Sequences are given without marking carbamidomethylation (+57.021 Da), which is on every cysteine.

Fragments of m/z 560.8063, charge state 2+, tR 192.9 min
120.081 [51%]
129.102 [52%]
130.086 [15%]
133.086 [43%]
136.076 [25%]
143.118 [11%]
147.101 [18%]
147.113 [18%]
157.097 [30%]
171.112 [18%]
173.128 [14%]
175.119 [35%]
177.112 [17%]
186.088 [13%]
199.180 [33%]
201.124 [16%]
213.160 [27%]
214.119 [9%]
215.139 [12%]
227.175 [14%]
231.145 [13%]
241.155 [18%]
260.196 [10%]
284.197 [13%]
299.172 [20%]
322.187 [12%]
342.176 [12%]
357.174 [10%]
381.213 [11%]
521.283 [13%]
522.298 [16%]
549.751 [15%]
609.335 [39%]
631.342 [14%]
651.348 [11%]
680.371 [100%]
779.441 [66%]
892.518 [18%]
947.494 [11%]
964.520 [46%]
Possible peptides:
#1 (carb)-LGQVASSLFR: 99%
Calculated mass: 1119.6037 Da; Error: -5.0 ppm; Explained intensity: 61%; Organism: Homo sapiens; Neutral mass: 1119.598 Da; Order not fixed by the main ion series: S7-L8
Fragment annotation:
F immonium	120.08
a1+	129.10
int VA-CO	143.12
b1+	157.10
int VA	171.11
int SL-CO	173.13
y1+	175.12
int GQ	186.09
int SL	201.12
b2+	214.12
int QVA	299.17
y2+	322.19
b3+	342.18
y4+	522.30
y5+	609.34
y6+	680.37
y7+	779.44
y9-NH3+	947.49
y9+	964.52

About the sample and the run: Material from Homo sapiens was analysed. Recorded for this sample: run type: fraction series; strain: HEK293; material: cells; dose: 250 µg peptide; fraction: 04. The proteins underwent trypsin digestion. Fragmentation | HCD.